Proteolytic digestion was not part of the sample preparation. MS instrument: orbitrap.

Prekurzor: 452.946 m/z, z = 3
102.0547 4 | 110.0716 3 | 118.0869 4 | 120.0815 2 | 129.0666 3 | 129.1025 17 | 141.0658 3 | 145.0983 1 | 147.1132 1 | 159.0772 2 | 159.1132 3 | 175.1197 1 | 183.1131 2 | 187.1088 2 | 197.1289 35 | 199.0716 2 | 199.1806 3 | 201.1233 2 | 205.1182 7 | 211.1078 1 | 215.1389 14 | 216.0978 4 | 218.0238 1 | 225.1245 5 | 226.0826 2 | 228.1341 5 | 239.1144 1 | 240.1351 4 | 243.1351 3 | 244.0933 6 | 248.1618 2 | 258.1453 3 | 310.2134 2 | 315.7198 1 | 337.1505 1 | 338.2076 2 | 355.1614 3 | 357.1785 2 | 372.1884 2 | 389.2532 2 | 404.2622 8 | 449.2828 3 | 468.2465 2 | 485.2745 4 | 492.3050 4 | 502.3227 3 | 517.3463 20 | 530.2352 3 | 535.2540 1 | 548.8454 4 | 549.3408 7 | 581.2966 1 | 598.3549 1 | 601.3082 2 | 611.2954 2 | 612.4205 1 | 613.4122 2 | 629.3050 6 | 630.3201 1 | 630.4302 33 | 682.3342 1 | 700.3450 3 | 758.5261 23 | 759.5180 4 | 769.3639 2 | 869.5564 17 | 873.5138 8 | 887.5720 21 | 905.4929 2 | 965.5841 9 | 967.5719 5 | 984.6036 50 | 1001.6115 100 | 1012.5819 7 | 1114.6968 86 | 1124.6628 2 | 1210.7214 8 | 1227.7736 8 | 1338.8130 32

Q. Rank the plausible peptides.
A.
1. ELINEKLIRTK | 99%

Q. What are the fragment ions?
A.
mz,ion
102.0547,a1
129.1025,y1-H2O
147.1132,y1
215.1389,a2
216.0978,NE-CO internal
225.1245,b2-H2O
226.0826,NE-H2O internal
228.1341,IN internal
240.1351,EK-H2O internal
243.1351,b2
244.0933,NE internal
248.1618,y2
258.1453,EK internal
315.7198,y5^2+
338.2076,b3-H2O
357.1785,INE internal
372.1884,NEK internal
404.2622,y3
485.2745,INEK internal
492.3050,y8-H2O^2+
517.3463,y4
548.8454,y9-H2O^2+
549.3408,y9-NH3^2+
581.2966,b5-H2O
612.4205,y5-H2O
630.4302,y5
758.5261,y6
869.5564,y7-H2O
887.5720,y7
1001.6115,y8
1114.6968,y9
1210.7214,b10
1227.7736,y10

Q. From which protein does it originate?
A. TRPM8 channel-associated factor 1 (TCAF1, Q9Y4C2), residues 740 to 750.

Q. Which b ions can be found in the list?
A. b2 and b10.

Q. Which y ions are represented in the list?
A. y1, y2, y3, y4, y5, y6, y7, y8, y9 and y10.